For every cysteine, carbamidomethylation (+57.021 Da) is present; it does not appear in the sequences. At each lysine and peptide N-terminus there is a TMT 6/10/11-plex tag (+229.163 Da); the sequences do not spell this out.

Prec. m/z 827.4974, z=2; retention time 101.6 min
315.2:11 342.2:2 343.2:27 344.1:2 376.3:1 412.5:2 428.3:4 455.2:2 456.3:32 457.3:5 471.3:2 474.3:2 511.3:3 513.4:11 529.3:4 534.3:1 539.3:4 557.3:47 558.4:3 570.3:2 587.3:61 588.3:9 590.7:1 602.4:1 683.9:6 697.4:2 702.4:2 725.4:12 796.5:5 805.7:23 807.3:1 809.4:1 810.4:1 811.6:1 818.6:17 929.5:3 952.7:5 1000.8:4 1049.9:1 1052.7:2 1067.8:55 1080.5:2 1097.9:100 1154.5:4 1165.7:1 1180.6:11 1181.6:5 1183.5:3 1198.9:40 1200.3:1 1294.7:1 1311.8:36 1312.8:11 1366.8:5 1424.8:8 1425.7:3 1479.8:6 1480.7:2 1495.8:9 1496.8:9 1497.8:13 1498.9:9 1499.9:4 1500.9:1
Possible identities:
- LLTPAVQDLWLR [0.99]
Error: -0.9 ppm; Matched intensity: 62%; Bonds covered: 9 of 11
Assignments: y3 474.3 | y4 587.3 | y5 702.4 | y7 929.5 | y10 1198.9 | y11 1311.8 | b1 343.2 | b2 456.3 | b3 557.3 | b5 725.4 | b7 952.7 | b8 1067.8 | b10 1366.8 | b11 1479.8 | b3-H2O 539.3 | a1 315.2 | a2 428.3 | a3 529.3 | a6 796.5 | b9 or y10-H2O 1180.6 | precursor-H2O^2 818.6 | b3 M+1 558.4 | y4 M+1 588.3 | y11 M+1 1312.8 | b11 M+1 1480.7

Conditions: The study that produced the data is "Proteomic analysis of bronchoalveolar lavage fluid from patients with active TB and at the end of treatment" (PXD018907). Organism(s): Homo sapiens. Sample details: material: bronchoalveolar lavage fluid supernatant; mixed groups: active TB pretreatment and end of treatment in one TMT set; extract: albumin and IgG depleted, C18 StageTip fractionated peptides; fraction: fraction 8. Protease used: trypsin. Data were collected with CID fragmentation on Orbitrap Fusion Lumos. Fragment m/z values are accurate only to about 0.5.